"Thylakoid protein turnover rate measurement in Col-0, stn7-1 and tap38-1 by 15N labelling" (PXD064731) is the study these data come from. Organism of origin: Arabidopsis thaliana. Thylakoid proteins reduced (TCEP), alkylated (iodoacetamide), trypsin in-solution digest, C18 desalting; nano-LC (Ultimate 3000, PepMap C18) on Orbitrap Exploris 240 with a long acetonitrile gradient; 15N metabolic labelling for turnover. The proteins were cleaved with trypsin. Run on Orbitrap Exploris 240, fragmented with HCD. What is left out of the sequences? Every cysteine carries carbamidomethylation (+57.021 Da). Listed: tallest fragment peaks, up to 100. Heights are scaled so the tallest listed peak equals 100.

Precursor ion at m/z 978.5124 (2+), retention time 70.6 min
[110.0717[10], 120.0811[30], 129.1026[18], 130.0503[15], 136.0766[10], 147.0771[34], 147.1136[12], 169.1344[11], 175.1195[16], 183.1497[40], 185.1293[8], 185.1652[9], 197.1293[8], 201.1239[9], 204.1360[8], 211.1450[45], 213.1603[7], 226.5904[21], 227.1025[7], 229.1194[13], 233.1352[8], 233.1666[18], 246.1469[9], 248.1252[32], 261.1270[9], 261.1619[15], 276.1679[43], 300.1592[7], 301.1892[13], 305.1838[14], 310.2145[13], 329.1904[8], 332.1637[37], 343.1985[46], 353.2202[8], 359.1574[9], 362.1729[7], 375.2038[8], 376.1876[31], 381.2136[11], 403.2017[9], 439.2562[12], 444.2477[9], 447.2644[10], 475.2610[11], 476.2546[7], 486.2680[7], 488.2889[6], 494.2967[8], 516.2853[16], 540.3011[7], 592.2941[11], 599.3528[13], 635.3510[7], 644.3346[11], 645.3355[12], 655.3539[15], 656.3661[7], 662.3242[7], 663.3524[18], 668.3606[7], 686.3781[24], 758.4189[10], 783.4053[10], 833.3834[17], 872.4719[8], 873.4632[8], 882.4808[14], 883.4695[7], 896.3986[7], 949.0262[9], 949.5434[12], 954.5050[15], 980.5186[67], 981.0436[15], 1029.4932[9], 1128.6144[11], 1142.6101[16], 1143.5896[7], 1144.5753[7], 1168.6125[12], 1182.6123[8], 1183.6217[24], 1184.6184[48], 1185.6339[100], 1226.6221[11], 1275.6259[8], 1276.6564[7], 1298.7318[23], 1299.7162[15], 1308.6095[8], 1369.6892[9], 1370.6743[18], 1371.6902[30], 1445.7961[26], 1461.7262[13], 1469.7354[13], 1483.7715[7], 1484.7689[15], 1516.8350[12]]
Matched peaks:
y1	175.1195
y2	276.1679
y6	644.3346
y11	1182.6123
b2	261.1619
b3	376.1876
b4	475.2610
b13	1369.6892
b3-NH3	359.1574
a2	233.1666
a4	447.2644
imm F	120.0811
Top hit: IFN[Deamidated]VLGEPVDNLGPVDTR
Probability: 0.60
Measured neutral mass: 1955.010 Da